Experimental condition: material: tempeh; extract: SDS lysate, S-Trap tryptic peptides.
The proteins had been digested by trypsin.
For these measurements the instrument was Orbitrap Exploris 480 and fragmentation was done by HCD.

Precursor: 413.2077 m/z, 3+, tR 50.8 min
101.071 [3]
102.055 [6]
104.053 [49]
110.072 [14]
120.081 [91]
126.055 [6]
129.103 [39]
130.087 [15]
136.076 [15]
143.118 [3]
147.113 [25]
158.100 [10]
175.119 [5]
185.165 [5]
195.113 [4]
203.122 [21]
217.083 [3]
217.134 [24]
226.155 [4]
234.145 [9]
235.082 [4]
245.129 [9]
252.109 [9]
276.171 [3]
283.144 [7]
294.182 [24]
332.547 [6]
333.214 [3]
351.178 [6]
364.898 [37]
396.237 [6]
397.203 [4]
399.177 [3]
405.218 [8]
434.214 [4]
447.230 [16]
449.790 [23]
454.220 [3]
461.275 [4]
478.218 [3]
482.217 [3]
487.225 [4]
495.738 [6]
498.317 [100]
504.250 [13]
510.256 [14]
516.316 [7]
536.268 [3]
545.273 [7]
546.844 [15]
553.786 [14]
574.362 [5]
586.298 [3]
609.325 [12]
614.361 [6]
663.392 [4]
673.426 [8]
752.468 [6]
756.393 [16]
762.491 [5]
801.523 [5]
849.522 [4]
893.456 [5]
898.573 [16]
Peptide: MVNHFVSEFK
Confidence in the match: 99%
Chemical formula: C57H84N14O15S
Calculated monoisotopic mass: 1236.5961 Da
Mass error: +4.1 ppm
Intensity explained: 52%
Bond coverage: 8 of 9
Stretches of unproven order: S7-E8
Assignments:
147.113	y1
294.182	y2
510.256	y4
609.325	y5
756.393	y6
893.456	y7
447.230	y7++
504.250	y8++
553.786	y9++
482.217	b4
129.103	y1-H2O
130.087	y1-NH3
276.171	y2-H2O
405.218	y3-H2O
495.738	y8-NH3++
545.273	y9-NH3++
203.122	a2
454.220	a4
217.083	int SE
252.109	int NH
351.178	int VNH
399.177	int NHF
102.055	imm. E
104.053	imm. M
110.072	imm. H
120.081	imm. F
Further peaks fit a co-eluting peptide: FPPPKVIQVSK [z=3] - y2 234.145, b2 245.129, y3 333.214, y4 461.275, y6 673.426, y7 801.523, y8 898.573